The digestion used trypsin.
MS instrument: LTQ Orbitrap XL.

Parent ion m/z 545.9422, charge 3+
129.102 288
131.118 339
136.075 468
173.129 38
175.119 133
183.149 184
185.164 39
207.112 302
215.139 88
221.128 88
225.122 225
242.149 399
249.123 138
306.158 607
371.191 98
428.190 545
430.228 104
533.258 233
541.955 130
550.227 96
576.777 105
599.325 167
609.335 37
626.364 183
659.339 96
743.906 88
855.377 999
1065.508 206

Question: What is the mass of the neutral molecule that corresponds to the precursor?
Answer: Neutral mass = 3 × (m/z − 1.00728) = 1634.805 Da.

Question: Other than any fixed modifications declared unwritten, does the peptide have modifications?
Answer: No modifications to list.

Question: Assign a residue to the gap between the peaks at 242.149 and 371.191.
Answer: Measured gap 129.042 versus residue mass 129.043: a match to glutamate (E).

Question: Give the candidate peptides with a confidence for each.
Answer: LQELSPLPAHEDMR
P(correct): 99%

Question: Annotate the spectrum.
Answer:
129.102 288 ?
131.118 339 ?
136.075 468 ?
173.129 38 ?
175.119 133 y1
183.149 184 ?
185.164 39 ?
207.112 302 ?
215.139 88 ?
221.128 88 ?
225.122 225 b2-NH3
242.149 399 b2
249.123 138 ?
306.158 607 y2
371.191 98 b3
428.190 545 y7++
430.228 104 ?
533.258 233 y9++
541.955 130 ?
550.227 96 y4
576.777 105 y10++
599.325 167 ?
609.335 37 ?
626.364 183 ?
659.339 96 ?
743.906 88 ?
855.377 999 y7
1065.508 206 y9

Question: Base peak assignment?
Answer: The peak at m/z 855.377 belongs to y7, i.e. the last 7 residues (PAHEDMR), charge 1+.

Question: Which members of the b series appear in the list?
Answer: b2 and b3.

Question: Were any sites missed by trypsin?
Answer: None were missed.